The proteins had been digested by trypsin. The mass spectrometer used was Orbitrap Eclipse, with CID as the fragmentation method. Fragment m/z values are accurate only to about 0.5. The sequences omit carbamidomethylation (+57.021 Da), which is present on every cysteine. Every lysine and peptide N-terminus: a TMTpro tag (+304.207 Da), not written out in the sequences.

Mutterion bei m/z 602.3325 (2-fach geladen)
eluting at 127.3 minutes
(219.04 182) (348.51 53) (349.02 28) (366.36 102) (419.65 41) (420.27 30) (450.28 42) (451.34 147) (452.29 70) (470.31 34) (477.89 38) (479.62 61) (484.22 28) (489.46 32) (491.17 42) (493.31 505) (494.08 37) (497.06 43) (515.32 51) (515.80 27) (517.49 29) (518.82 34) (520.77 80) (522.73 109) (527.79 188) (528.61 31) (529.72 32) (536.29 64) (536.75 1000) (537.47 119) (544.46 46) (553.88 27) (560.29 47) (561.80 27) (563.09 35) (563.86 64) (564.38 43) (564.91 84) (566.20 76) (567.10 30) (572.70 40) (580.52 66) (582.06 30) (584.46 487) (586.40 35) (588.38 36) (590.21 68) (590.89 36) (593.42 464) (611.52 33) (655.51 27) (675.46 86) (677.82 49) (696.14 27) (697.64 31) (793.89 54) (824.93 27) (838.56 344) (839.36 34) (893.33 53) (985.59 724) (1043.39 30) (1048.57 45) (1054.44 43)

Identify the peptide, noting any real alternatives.
LAADYFSL [good, 95%]

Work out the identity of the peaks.
m/z 219.04: y2
m/z 366.36: y3
m/z 489.46: b2
m/z 560.29: b3
m/z 675.46: b4
m/z 838.56: b5
m/z 985.59: b6
m/z 593.42: p-H2O 2+

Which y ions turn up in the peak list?
y2 and y3.

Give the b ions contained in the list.
b2, b3, b4, b5 and b6.